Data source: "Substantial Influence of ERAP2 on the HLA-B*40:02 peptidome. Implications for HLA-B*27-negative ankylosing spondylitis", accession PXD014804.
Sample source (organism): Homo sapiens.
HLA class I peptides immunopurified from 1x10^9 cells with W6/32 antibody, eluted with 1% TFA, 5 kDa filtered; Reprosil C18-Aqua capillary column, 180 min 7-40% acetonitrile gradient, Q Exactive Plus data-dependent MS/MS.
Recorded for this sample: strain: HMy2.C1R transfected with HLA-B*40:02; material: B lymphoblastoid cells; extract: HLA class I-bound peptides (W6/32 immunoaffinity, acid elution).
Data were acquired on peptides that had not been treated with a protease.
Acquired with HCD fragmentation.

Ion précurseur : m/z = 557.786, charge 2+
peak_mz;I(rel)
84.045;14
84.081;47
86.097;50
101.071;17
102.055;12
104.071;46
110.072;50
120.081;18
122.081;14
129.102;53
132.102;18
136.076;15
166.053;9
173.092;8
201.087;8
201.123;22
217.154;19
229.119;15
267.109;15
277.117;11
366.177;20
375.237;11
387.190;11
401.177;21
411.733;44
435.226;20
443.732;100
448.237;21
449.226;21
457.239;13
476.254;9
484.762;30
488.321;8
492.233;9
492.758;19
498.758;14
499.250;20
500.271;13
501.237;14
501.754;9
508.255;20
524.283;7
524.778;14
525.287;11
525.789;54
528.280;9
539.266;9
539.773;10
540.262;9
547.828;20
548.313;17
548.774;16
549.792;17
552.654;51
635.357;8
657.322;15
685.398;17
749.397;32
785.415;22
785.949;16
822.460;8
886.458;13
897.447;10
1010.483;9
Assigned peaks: 132.102 -> y1, 375.237 -> y3, 488.321 -> y4, 635.357 -> y5, 749.397 -> y6, 886.458 -> y7, 443.732 -> y7²⁺, 508.255 -> y8²⁺, 229.119 -> b2, 366.177 -> b3, 492.233 -> b8²⁺, 685.398 -> y6-CH4SO, 822.460 -> y7-CH4SO, 411.733 -> y7-CH4SO²⁺, 435.226 -> y7-NH3²⁺, 476.254 -> y8-CH4SO²⁺, 499.250 -> y8-H2O²⁺, 201.123 -> a2, 525.789 -> parent-CH4SO²⁺, 548.774 -> parent-H2O²⁺, 84.045 -> E-H2O immonium, 86.097 -> L/I immonium, 102.055 -> E immonium, 110.072 -> H immonium
Best candidate: VEHNM(ox)ISRL
P(correct): 99%
Modified residues: oxidation on M5
Explained intensity: 45%
Bond coverage: 7 of 8
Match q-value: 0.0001
Protein: Probable helicase senataxin (SETX, Q7Z333)
Protein positions: 2241-2249
Taxon: Homo sapiens
Stretches of unproven order: S7-R8